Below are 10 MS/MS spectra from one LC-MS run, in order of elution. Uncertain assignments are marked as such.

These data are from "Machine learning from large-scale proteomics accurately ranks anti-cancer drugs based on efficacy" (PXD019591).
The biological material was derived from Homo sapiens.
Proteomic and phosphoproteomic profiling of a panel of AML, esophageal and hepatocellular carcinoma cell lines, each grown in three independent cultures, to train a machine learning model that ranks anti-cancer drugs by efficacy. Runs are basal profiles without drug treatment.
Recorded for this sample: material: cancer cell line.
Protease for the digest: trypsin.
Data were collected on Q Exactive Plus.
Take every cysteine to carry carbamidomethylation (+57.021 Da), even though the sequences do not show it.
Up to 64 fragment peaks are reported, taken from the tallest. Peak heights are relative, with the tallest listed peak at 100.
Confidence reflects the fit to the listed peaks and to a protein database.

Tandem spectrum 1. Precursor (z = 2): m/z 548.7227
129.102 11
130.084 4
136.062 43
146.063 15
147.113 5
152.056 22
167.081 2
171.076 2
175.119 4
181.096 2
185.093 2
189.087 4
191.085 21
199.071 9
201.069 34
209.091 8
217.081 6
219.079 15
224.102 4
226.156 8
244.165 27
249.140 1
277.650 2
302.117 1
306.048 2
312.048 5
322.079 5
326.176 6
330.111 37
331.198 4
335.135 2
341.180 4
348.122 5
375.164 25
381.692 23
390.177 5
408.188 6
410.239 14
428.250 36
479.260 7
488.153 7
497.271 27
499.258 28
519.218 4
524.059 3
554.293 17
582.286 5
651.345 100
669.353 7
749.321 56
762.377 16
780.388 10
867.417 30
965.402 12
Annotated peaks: 497.271 -> y6; 749.321 -> y8; 965.402 -> y10; 219.079 -> b2; 348.122 -> b3; 651.345 -> y8-98; 780.388 -> y9-98; 867.417 -> y10-98; 201.069 -> b2-18; 330.111 -> b3-18; 191.085 -> a2; 189.087 -> internal SE-28; 199.071 -> internal SE-18; 217.081 -> internal SE
Peptide candidates:
1. MSET[+79.9663]APAAPAA, 40%
2. another sequence or form, 60%

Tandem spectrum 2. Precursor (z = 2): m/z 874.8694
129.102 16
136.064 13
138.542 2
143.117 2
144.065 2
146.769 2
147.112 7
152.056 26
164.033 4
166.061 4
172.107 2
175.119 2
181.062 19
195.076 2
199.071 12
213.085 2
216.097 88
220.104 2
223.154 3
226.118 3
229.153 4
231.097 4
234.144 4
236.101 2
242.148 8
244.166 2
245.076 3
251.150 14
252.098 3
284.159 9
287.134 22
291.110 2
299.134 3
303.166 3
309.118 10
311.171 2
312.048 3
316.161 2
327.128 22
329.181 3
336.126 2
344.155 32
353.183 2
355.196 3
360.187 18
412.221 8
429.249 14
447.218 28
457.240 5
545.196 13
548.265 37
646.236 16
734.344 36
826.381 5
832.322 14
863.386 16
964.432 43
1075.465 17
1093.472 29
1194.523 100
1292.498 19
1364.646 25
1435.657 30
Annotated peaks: 147.112 -> y1; 234.144 -> y2; 545.196 -> y5; 646.236 -> y6; 832.322 -> y7; 1292.498 -> y11; 216.097 -> b2; 287.134 -> b3; 344.155 -> b4; 457.240 -> b5; 129.102 -> y1-18; 303.166 -> y3-98; 360.187 -> y4-98; 447.218 -> y5-98; 548.265 -> y6-98; 734.344 -> y7-98; 863.386 -> y8-98; 964.432 -> y9-98; 1093.472 -> y10-98; 1194.523 -> y11-98; 1435.657 -> y14-98; 199.071 -> b2-17; 327.128 -> b4-17; 316.161 -> a4; 213.085 -> internal TE-18; 231.097 -> internal TE; 242.148 -> internal AGI
Peptide candidates:
1. SQAGITETEWTSGS[+79.9663]SK, 90%
2. SQAGITETEWTSGSS[+79.9663]K, 5%
Modified residues: phosphorylation on S14
Chemical formula: C69H110N19O32P
Protein match: Lamina-associated polypeptide 2, isoforms beta/gamma (TMPO, P42167)
Peptide ends: one end was not made by the enzyme

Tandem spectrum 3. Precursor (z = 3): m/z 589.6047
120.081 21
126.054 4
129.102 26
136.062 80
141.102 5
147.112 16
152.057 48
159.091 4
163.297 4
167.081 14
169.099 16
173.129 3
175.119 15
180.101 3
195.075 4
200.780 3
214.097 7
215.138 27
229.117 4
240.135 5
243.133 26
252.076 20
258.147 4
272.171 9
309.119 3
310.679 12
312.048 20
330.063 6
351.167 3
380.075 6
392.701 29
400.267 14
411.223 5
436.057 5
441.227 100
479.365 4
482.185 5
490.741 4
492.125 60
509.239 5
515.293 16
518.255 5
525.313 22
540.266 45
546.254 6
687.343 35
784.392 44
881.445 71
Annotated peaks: 175.119 -> y1; 272.171 -> y2; 400.267 -> y3; 515.293 -> y4; 258.147 -> y4(2+); 687.343 -> y6; 784.392 -> y7; 392.701 -> y7(2+); 881.445 -> y8; 441.227 -> y8(2+); 243.133 -> b2; 411.223 -> b4-98; 215.138 -> a2; 229.117 -> internal EV; 482.185 -> internal PPGDD; 120.081 -> immonium F
Peptide candidates:
1. LEVS[+79.9663]FTEPPGDDKPR, 95%
2. LEVSFT[+79.9663]EPPGDDKPR, 5%
Modified residues: phosphorylation on S4
Chemical formula: C74H116N19O29P
Protein match: Ankyrin repeat domain-containing protein 11 (ANKRD11, Q6UB99)
Peptide ends: one end was not made by the enzyme

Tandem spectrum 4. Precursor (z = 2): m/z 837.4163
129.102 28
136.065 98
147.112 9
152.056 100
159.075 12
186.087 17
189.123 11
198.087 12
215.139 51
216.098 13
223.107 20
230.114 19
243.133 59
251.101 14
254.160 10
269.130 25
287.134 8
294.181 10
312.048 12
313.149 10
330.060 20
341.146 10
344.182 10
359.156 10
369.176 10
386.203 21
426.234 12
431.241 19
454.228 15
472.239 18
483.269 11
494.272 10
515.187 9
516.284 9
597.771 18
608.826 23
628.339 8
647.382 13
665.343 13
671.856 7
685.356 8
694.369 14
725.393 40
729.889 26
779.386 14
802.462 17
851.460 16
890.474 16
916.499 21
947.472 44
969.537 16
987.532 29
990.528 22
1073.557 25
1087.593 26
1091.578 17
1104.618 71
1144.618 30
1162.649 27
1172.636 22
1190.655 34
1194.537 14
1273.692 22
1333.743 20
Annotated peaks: 189.123 -> y2; 243.133 -> b2; 344.182 -> b3; 472.239 -> b5; 725.393 -> b7; 990.528 -> b10; 1091.578 -> b11; 1190.655 -> b12; 386.203 -> y4-98; 851.460 -> y9-98; 1104.618 -> y11-98; 454.228 -> b5-18; 1073.557 -> b11-18; 1172.636 -> b12-18; 1273.692 -> b13-98; 694.369 -> b14-98(2+); 729.889 -> b15-98(2+); 215.139 -> a2; 1162.649 -> a12; 230.114 -> internal TGA; 359.156 -> internal ETGA
Peptide candidates:
1. LETGAPRPPATVT[+79.9663]NAV, 99%
Modified residues: phosphorylation on T13
Chemical formula: C69H117N20O26P
Protein match: AP-1 complex subunit mu-1 (AP1M1, Q9BXS5)
Peptide ends: one end was not made by the enzyme

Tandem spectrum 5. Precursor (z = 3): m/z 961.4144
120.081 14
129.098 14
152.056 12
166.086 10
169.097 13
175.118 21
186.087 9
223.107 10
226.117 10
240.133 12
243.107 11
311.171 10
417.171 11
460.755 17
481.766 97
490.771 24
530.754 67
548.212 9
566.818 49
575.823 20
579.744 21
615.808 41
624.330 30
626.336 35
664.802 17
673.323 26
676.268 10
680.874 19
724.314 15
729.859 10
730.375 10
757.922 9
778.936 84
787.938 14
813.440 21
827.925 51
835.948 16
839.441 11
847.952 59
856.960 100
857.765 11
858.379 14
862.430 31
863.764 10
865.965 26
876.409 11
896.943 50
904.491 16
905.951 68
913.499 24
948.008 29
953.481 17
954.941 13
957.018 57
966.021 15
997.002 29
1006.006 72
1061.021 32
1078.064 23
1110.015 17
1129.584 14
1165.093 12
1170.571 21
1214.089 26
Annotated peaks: 175.118 -> y1; 724.314 -> y5; 579.744 -> y8(2+); 664.802 -> y10(2+); 548.212 -> b6; 676.268 -> b7; 626.336 -> y5-98; 530.754 -> y8-98(2+); 615.808 -> y10-98(2+); 673.323 -> y11-98(2+); 729.859 -> y12-98(2+); 827.925 -> y14-98(2+); 954.941 -> y16-98(2+); 858.379 -> b9-18; 417.171 -> internal SSNQ
Peptide candidates:
1. AGMSSNQSISS[+79.9663]PVLDAVPRT[+79.9663]PS[+79.9663]RER, 75%
2. AGMSSNQSIS[+79.9663]SPVLDAVPRT[+79.9663]PS[+79.9663]RER, 10%
3. another sequence or form, 15%
Protein match: Serine/arginine repetitive matrix protein 2 (SRRM2, Q9UQ35)

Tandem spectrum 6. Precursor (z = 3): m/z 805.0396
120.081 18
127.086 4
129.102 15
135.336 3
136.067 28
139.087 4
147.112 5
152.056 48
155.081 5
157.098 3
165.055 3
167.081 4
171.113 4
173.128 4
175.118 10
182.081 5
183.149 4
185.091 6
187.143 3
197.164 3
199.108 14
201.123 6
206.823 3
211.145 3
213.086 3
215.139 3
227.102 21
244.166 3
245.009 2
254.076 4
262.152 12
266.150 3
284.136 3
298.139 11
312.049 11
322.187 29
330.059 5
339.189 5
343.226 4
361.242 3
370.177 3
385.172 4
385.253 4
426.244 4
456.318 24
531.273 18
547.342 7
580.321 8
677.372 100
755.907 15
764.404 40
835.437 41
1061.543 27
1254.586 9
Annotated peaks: 175.118 -> y1; 426.244 -> y4; 262.152 -> y5(2+); 580.321 -> y6; 677.372 -> y7; 339.189 -> y7(2+); 764.404 -> y8; 835.437 -> y9; 1061.543 -> y11; 531.273 -> y11(2+); 456.318 -> b4; 1254.586 -> b11-98; 127.086 -> internal PG-28; 155.081 -> internal PG; 157.098 -> internal SP-28; 167.081 -> internal SP-18; 183.149 -> internal LP-28; 185.091 -> internal SP; 187.143 -> internal TL-28; 199.108 -> internal PE-28; 211.145 -> internal LP; 215.139 -> internal TL; 227.102 -> internal PE; 298.139 -> internal PEA; 385.172 -> internal PEAS
Peptide candidates:
1. KTLLPWDSDES[+79.9663]PEASPGPPGPR, 65%
2. KTLLPWDS[+79.9663]DESPEASPGPPGPR, 25%
Protein match: Histone-lysine N-methyltransferase 2B (KMT2B, Q9UMN6)

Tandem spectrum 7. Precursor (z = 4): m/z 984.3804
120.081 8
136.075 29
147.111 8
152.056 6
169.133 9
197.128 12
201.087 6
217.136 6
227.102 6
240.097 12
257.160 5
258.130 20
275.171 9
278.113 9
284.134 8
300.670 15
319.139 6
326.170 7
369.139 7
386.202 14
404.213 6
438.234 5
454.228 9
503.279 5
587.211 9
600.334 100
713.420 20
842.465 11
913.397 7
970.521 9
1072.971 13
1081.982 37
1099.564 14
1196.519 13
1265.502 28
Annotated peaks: 147.111 -> y1; 275.171 -> y2; 404.213 -> y3; 503.279 -> y4; 600.334 -> y5; 300.670 -> y5(2+); 713.420 -> y6; 842.465 -> y7; 970.521 -> y8; 1099.564 -> y9; 319.139 -> b3; 1265.502 -> b11; 257.160 -> y2-18; 386.202 -> y3-18; 169.133 -> internal PV-28; 197.128 -> internal PV; 201.087 -> internal EA; 227.102 -> internal PE; 326.170 -> internal PVE; 454.228 -> internal PVEQ; 120.081 -> immonium F
Peptide candidates:
1. NGFPHPEPDCNPS[+79.9663]EAAS[+79.9663]EESNS[+79.9663]EIEQEIPVEQK, 20%
2. NGFPHPEPDCNPS[+79.9663]EAASEES[+79.9663]NS[+79.9663]EIEQEIPVEQK, 20%
3. NGFPHPEPDCNPSEAAS[+79.9663]EES[+79.9663]NS[+79.9663]EIEQEIPVEQK, 20%
4. NGFPHPEPDCNPS[+79.9663]EAAS[+79.9663]EES[+79.9663]NSEIEQEIPVEQK, 20%
5. another sequence or form, 20%
Protein match: Nucleolar RNA helicase 2 (DDX21, Q9NR30)

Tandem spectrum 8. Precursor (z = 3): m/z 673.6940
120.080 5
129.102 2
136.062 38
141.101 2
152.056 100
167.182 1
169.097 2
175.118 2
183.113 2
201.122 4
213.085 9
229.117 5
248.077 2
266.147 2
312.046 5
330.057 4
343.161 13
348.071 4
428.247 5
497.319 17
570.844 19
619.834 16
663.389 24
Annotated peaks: 175.118 -> y1; 497.319 -> y4; 619.834 -> y11(2+); 229.117 -> b2; 343.161 -> b3; 663.389 -> y6-98; 570.844 -> y11-98(2+); 201.122 -> a2; 266.147 -> internal PPA
Peptide candidates:
1. LDNLPDLPPALVPS[+79.9663]PPKR, 90%
Modified residues: phosphorylation on S14
Chemical formula: C89H148N23O28P
Protein match: RNA polymerase II-associated protein 1 (RPAP1, Q9BWH6)
Peptide ends: one end was not made by the enzyme

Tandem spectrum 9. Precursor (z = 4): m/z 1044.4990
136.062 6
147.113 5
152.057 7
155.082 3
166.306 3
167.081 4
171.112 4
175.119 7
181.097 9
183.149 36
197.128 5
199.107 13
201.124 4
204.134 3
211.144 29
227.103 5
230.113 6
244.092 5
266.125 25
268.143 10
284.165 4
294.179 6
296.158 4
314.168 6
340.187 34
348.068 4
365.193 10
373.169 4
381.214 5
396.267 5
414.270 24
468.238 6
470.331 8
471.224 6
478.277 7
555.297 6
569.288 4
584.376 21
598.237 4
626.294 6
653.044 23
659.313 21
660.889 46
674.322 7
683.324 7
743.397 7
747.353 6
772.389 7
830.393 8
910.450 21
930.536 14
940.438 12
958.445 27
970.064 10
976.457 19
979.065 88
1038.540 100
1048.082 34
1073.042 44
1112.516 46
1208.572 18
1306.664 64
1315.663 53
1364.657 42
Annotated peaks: 147.113 -> y1; 470.331 -> y4; 584.376 -> y5; 555.297 -> y10(2+); 1038.540 -> y19(2+); 1364.657 -> y25(2+); 747.353 -> b8; 976.457 -> b10; 1315.663 -> b13; 1073.042 -> y20-98(2+); 244.092 -> b3-18; 830.393 -> b9-18; 958.445 -> b10-18; 340.187 -> internal PIE; 373.169 -> internal SSPT; 471.224 -> internal PIEM
Peptide candidates:
1. SSSPTSSLTQPIEMPTLSSS[+79.9663]PTEERPTVGPGQQDNPLLK picked at isotope +1, 70%
2. SSSPTSSLTQPIEMPTLS[+79.9663]SSPTEERPTVGPGQQDNPLLK picked at isotope +1, 10%
3. another sequence or form, 20%

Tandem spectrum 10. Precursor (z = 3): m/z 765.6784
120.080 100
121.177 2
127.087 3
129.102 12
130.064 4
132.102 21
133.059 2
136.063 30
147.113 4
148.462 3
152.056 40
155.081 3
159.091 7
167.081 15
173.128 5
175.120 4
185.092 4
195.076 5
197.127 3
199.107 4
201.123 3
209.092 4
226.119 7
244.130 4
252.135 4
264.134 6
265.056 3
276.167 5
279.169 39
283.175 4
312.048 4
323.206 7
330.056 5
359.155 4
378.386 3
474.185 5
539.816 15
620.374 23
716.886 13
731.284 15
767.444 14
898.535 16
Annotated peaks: 132.102 -> y1; 279.169 -> y2; 898.535 -> y8; 244.130 -> b2; 359.155 -> b3; 474.185 -> b4; 731.284 -> b6; 226.119 -> b2-18; 167.081 -> internal PS-18; 173.128 -> internal TV-28; 185.092 -> internal PS; 199.107 -> internal PT; 201.123 -> internal TV; 265.056 -> internal S[+79.9663]P; 323.206 -> internal PPK; 620.374 -> internal PPKPTV; 120.080 -> immonium F; 159.091 -> immonium W
Peptide candidates:
1. DKDDQEWES[+79.9663]PSPPKPTVFI, 65%
2. DKDDQEWESPS[+79.9663]PPKPTVFI, 25%
Protein match: Death-associated protein 1 (DAP, P51397)